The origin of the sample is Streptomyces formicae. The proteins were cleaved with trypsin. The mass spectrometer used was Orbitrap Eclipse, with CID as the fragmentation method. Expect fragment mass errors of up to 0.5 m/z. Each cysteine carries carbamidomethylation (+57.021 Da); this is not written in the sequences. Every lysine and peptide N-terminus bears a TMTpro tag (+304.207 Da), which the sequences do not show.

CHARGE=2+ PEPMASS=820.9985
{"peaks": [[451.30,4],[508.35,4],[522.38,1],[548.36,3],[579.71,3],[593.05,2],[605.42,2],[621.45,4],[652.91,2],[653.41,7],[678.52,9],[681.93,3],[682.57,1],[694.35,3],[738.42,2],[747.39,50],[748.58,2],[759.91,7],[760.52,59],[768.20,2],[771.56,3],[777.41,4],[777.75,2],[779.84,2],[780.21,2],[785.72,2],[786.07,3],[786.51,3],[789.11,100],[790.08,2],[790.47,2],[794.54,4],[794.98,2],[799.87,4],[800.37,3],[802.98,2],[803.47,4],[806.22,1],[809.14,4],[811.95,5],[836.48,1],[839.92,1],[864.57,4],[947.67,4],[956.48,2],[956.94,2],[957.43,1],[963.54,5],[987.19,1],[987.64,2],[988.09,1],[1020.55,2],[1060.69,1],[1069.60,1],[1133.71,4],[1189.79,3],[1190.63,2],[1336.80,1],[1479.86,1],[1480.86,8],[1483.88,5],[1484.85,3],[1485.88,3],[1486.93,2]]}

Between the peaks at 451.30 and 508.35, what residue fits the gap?
With a residue mass of 57.02, glycine (G) matches the gap of 57.05.

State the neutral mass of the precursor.
Taking the proton mass 1.00728 off the m/z and then multiplying by 2 gives 1639.982 Da.

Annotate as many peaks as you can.
y1 = 451.30 | y2 = 508.35 | y3 = 621.45 | y4 = 678.52 | y7 = 947.67 | y9 = 1189.79 | b3 = 694.35 | b5 = 864.57 | b6 = 963.54 | b7 = 1020.55 | b8 = 1133.71 | y5-NH3 = 760.52

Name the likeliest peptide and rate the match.
M[Oxidation]ELGLVGLGK [almost certain]

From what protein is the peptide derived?
6-phosphogluconate dehydrogenase, decarboxylating (KY5_4064, A0A291QBT1), residues 1 to 10; it is shared, with other genes numbering 1.

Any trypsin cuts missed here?
None.